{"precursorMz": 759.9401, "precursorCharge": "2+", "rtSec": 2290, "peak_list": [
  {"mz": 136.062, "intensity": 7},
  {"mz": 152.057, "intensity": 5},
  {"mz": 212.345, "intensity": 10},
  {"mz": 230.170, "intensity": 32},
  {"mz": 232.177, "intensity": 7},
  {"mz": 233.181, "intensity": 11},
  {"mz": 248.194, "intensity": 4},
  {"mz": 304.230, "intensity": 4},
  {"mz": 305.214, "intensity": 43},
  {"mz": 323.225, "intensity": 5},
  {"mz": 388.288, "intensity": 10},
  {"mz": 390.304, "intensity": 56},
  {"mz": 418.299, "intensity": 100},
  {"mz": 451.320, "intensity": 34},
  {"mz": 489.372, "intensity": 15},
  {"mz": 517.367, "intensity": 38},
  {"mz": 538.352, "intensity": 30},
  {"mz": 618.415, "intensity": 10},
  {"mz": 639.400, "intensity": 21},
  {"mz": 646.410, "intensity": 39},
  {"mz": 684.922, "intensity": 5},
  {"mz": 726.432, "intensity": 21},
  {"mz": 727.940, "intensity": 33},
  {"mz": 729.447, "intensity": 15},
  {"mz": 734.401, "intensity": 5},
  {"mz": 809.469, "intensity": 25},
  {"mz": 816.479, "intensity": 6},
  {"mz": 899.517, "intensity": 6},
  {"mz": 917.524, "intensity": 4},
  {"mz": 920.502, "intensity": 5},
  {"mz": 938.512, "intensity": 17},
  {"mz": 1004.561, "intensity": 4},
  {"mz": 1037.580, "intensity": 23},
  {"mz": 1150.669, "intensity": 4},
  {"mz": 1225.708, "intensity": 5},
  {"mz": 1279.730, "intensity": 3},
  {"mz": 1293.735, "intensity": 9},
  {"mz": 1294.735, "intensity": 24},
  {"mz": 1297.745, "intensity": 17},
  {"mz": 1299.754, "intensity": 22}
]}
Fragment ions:
y1 +K(tmtpro) 451.32
y2 +S 538.35
y3 +T 639.40
y4 +S 726.43
b1 +(tmtpro)-I 418.30
b2 +V 517.37
b3 +E 646.41
y5-CH4SO 809.47
y6-CH4SO 938.51
y7-CH4SO 1037.58
b4-CH4SO 729.45
b5-CH4SO 816.48
b6-CH4SO 917.52
b7-CH4SO 1004.56
a1 390.30
a2 489.37
a3 618.42
prec-CH4SO 2+ 727.94
whole tag 305.21
Candidate: (tmtpro)-IVEM(ox)STSK(tmtpro) [confident]
Mods: a TMTpro tag on the N-terminus, oxidation on M4 and a TMTpro tag on K8
Formula: C53[13C]14H117N11[15N]4O21S
Calculated monoisotopic mass: 1517.8620 Da
Precursor mass error: +2.4 ppm
Intensity explained: 73%
Neutral mass: 1517.866 Da

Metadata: Sample: Mus musculus. Experimental condition: run type: fraction series; material: leukemia cells from xenograft; health: CRLF2-rearranged Ph-like B-cell acute lymphoblastic leukemia; treatment: ruxolitinib in vivo; extract: TiO2 phosphopeptide enrichment; mixed channels: ruxolitinib 0, 3, 7, 28, 56 days in two xenograft models; fraction: 9. Digest: trypsin. Which instrument and fragmentation? Q Exactive HF and HCD.